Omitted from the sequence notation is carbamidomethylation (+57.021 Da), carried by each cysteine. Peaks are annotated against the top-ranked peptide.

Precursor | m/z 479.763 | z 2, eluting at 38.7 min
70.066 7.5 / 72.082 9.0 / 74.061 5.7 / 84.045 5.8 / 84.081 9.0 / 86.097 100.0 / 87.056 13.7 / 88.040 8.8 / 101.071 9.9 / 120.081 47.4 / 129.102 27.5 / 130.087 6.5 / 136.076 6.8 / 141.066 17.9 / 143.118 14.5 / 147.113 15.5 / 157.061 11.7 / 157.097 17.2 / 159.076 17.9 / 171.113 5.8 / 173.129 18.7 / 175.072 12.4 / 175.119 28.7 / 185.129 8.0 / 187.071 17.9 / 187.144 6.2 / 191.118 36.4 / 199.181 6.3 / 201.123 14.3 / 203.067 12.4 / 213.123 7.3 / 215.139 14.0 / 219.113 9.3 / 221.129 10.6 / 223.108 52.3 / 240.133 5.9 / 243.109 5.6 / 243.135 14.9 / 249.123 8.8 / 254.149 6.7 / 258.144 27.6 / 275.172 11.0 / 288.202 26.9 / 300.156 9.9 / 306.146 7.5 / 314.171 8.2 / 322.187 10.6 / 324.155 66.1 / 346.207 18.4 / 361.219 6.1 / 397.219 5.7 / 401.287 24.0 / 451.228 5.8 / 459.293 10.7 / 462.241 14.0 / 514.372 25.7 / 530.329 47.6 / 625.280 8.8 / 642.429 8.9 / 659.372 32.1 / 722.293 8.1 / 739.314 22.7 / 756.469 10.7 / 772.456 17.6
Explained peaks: 147.113 -> y1 +K | 275.172 -> y2 +Q | 346.207 -> y3 +A | 459.293 -> y4 +L | 530.329 -> y5 +A | 659.372 -> y6 +E | 772.456 -> y7 +L | 187.071 -> b2 +AD | 300.156 -> b3 +L | 129.102 -> y1-H2O | 130.087 -> y1-NH3 | 258.144 -> y2-NH3 | 159.076 -> a2 | 314.171 -> int(LEA) | 84.045 -> E-H2O immonium | 84.081 -> K-NH3 immonium | 86.097 -> L/I immonium | 88.040 -> D immonium | 101.071 -> Q immonium
Call: ADLEALAQK
Estimated confidence: 99%
Modified residues: none; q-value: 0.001; From protein: Plastid light harvesting protein (CAUS1442_LOCUS2784, A0A6T6EYF4); Species: Craspedostauros australis; Measured neutral mass: 957.511 Da; Stretches of unproven order: A1-D2

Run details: Sample source (organism): Craspedostauros australis. Experimental condition: material: frustule (cell wall) extract. The proteins underwent trypsin digestion. Which instrument? Q Exactive HF.